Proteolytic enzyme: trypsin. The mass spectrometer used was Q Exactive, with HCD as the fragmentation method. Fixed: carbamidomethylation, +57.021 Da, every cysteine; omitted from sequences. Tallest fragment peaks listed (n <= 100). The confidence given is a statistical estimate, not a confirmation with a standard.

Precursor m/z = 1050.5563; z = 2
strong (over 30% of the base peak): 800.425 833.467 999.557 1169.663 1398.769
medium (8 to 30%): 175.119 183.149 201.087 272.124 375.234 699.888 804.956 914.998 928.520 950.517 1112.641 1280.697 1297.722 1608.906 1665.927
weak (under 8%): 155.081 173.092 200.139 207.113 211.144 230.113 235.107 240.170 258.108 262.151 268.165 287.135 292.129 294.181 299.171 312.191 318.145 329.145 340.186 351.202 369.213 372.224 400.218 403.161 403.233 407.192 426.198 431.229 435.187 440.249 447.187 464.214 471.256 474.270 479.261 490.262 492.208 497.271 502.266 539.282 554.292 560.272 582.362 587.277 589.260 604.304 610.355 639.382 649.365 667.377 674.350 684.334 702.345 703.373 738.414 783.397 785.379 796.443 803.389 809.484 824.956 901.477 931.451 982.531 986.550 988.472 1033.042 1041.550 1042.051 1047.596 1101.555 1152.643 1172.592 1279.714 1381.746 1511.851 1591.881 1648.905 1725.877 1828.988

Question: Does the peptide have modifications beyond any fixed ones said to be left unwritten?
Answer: No modification to report.

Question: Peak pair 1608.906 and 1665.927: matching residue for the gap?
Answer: For a gap of 57.021, the match is glycine (G), with residue mass 57.021.

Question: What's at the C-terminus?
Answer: Arginine, written R.

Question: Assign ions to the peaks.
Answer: y1 175.119; y2 262.151; y3 375.234; y4 490.262; y5 604.304; y6 703.373; y7 800.425; y8 928.520; y9 999.557; y10 1112.641; y11 1169.663; y12 1297.722; y12^2 649.365; y13 1398.769; y13^2 699.888; y14 1511.851; y15 1608.906; y15^2 804.956; y16 1665.927; y16^2 833.467; y17 1828.988; y17^2 914.998; y18^2 950.517; b2 201.087; b3 272.124; b4 435.187; b5 492.208; b6 589.260; b7 702.345; b8 803.389; b9 931.451; b10 988.472; b11 1101.555; b12 1172.592; b17 1725.877; y5-NH3 587.277; y7-NH3 783.397; y9-NH3 982.531; y11-NH3 1152.643; y12-H2O 1279.714; y12-NH3 1280.697; y13-NH3 1381.746; y15-NH3 1591.881; y15-NH3^2 796.443; y16-NH3 1648.905; y16-NH3^2 824.956; b7-H2O 684.334; b8-H2O 785.379; a2 173.092; a4 407.192; a5 464.214; a7 674.350; prec-H2O^2 1041.550; prec-NH3^2 1042.051; int GP 155.081; int PI-CO 183.149; int AK 200.139; int AY-CO 207.113; int PI 211.144; int TQ 230.113; int AY 235.107; int GPI 268.165; int TQG 287.135; int AYG 292.129; int PIT-H2O 294.181; int QGL 299.171; int PIT 312.191; int YGP 318.145; int VND 329.145; int GPIT 369.213; int ITQG 400.218; int PVND 426.198; int YGPI 431.229; int PITQ 440.249; int PITQG 497.271; int PVNDL 539.282; int PITQGL 610.355

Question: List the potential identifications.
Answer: AEAYGPITQGLAKPVNDLSR
Posterior probability: 0.99

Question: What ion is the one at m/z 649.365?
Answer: mz=649.365; ion=y12^2; description=the last 12 residues (QGLAKPVNDLSR), charge 2+